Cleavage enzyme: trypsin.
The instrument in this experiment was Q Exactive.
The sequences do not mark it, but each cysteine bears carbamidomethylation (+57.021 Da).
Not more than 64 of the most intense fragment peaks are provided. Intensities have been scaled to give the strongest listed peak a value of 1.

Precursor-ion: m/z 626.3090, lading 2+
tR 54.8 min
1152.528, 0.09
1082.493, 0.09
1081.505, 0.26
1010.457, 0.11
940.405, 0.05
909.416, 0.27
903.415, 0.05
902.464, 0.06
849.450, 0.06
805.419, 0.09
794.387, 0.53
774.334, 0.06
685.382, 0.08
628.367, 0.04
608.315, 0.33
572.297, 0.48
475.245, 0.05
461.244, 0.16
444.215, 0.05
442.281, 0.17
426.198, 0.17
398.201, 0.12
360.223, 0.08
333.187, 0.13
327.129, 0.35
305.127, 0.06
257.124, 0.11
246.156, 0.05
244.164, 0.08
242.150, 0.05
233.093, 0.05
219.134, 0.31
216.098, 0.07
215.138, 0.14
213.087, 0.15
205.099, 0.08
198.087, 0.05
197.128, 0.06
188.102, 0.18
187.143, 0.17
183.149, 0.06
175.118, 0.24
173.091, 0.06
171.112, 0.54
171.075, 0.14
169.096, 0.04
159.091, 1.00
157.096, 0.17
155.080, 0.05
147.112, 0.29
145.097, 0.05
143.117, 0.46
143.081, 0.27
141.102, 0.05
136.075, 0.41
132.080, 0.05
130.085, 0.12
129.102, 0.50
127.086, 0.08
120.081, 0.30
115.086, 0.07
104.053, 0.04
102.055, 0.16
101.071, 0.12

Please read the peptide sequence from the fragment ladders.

Precursor record: m/z 626.3090 | charge 2+ | neutral mass 1250.603 Da.

y ions, from the C-terminus, starting at water plus a proton (19.018):
y1 175.118: +156.100 = R
y2 246.156: +71.038 = A
y3 333.187: +87.031 = S
y4 461.244: +128.057 = Q
y5 608.315: +147.071 = F
y6 794.387: +186.072 = W
y7 909.416: +115.029 = D
y8 1010.457: +101.041 = T
y9 1081.505: +71.048 = A
y10 1152.528: +71.023 = A
What remains between the final y ion and the whole peptide (MH+)? 99.08 = V

Start at 1.007 (a proton) and follow the b series from the N-terminus:
b2 171.112: +170.105 = a gap, perhaps A + V, or G + L/I
b3 242.150: +71.038 = A

The peptide assignment is VAATDWFQSAR, for which the calculated mass is 1250.604 Da.

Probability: 99%
Marked peaks: 175.118 (y1 +R), 246.156 (y2 +A), 333.187 (y3 +S), 461.244 (y4 +Q), 608.315 (y5 +F), 794.387 (y6 +W), 909.416 (y7 +D), 1010.457 (y8 +T), 1081.505 (y9 +A), 1152.528 (y10 +A), 171.112 (b2 +VA), 242.150 (b3 +A), 444.215 (y4-NH3), 143.117 (a2), 115.086 (AA-CO internal), 143.081 (AA internal), 145.097 (AT-CO internal), 155.080 (AT-H2O internal), 173.091 (AT internal), 188.102 (QS-CO internal), 198.087 (QS-H2O internal), 216.098 (QS internal), 101.071 (immonium Q), 120.081 (immonium F), 159.091 (immonium W)